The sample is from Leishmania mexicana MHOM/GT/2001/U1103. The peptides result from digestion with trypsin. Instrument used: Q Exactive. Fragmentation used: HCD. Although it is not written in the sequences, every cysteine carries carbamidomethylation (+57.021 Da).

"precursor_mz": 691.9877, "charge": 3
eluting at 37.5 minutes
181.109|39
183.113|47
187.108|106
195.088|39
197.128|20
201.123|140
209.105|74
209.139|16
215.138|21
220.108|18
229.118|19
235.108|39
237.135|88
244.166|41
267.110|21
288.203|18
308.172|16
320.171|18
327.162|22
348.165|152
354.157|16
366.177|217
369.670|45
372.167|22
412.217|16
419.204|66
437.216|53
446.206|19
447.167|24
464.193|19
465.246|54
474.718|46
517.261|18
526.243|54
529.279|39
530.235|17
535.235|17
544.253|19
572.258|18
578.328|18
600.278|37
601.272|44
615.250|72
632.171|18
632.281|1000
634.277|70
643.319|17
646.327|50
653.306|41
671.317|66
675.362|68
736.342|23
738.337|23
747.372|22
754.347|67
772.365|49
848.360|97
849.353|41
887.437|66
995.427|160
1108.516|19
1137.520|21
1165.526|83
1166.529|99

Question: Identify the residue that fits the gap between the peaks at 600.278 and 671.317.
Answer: It works out to 71.039, which fits alanine (A) (residue mass 71.037).

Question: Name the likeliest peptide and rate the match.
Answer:
1) EVHAYATHGIFTDPACER, probability 0.99

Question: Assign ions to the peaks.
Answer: int(HA-CO) at 181.109; int(HG) at 195.088; a2 at 201.123; int(HA) at 209.105; int(VH-CO) at 209.139; b2 at 229.118; int(AY) at 235.108; int(VH) at 237.135; int(VHA) at 308.172; b3-H2O at 348.165; b3 at 366.177; int(HAY) at 372.167; b4-H2O at 419.204; b4 at 437.216; b8-H2O²⁺ at 446.206; y3-NH3 at 447.167; y3 at 464.193; b9-H2O²⁺ at 474.718; y4 at 535.235; b5 at 600.278; y5-NH3 at 615.250; y5 at 632.281; a6 at 643.319; b6-H2O at 653.306; b6 at 671.317; b7-H2O at 754.347; b7 at 772.365; y7 at 848.360; y8 at 995.427; y9 at 1108.516; y10 at 1165.526; y10 isotope at 1166.529

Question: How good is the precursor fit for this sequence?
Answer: Calculated m/z 691.9864 implies an error of +1.9 ppm.

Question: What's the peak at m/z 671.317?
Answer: That's b6 at m/z 671.317, in other words the first 6 residues (EVHAYA), charge 1+.